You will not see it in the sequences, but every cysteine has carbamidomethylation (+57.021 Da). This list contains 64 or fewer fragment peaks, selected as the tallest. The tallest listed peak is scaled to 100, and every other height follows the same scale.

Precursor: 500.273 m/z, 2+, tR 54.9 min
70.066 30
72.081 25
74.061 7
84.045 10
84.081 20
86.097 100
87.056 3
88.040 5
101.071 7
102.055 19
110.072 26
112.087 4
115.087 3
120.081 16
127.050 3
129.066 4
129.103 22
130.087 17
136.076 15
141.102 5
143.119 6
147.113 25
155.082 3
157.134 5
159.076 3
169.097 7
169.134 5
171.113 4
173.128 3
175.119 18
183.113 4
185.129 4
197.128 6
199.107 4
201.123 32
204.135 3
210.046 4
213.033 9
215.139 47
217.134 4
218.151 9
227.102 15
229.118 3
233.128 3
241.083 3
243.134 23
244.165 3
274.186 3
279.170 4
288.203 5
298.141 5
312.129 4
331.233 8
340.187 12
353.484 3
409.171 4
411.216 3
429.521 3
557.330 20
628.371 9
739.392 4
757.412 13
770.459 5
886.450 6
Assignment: LEEAPELAK
Match probability: 99%
Cleavages seen: 7 of 8 | Protein match: Snurportin-1 (CELE_F23F1.5, O17066) | Taxon: Caenorhabditis elegans | Measured neutral mass: 998.531 Da
What each peak is:
70.066 30 Imm-P
72.081 25 none
74.061 7 none
84.045 10 Imm-E-H2O
84.081 20 Imm-K-NH3
86.097 100 Imm-L/I
87.056 3 none
88.040 5 none
101.071 7 none
102.055 19 Imm-E
110.072 26 none
112.087 4 none
115.087 3 none
120.081 16 none
127.050 3 none
129.066 4 none
129.103 22 y1-H2O
130.087 17 y1-NH3
136.076 15 none
141.102 5 AP-CO internal
143.119 6 none
147.113 25 y1
155.082 3 none
157.134 5 LA-CO internal
159.076 3 none
169.097 7 AP internal
169.134 5 none
171.113 4 none
173.128 3 none
175.119 18 none
183.113 4 none
185.129 4 LA internal
197.128 6 none
199.107 4 PE-CO internal
201.123 32 y2-NH3
204.135 3 none
210.046 4 none
213.033 9 none
215.139 47 a2
217.134 4 none
218.151 9 y2
227.102 15 PE internal
229.118 3 none
233.128 3 none
241.083 3 none
243.134 23 b2
244.165 3 none
274.186 3 none
279.170 4 y5²⁺
288.203 5 none
298.141 5 EAP internal
312.129 4 none
331.233 8 y3
340.187 12 PEL internal
353.484 3 none
409.171 4 none
411.216 3 none
429.521 3 none
557.330 20 y5
628.371 9 y6
739.392 4 y7-H2O
757.412 13 y7
770.459 5 none
886.450 6 y8

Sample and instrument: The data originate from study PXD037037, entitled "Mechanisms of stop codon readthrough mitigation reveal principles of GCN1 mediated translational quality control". The study covers Caenorhabditis elegans and Homo sapiens. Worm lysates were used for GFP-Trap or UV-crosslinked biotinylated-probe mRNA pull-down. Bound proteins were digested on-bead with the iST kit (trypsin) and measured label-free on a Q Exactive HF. The digest was prepared with trypsin. Fragmentation: HCD; instrument: Q Exactive HF.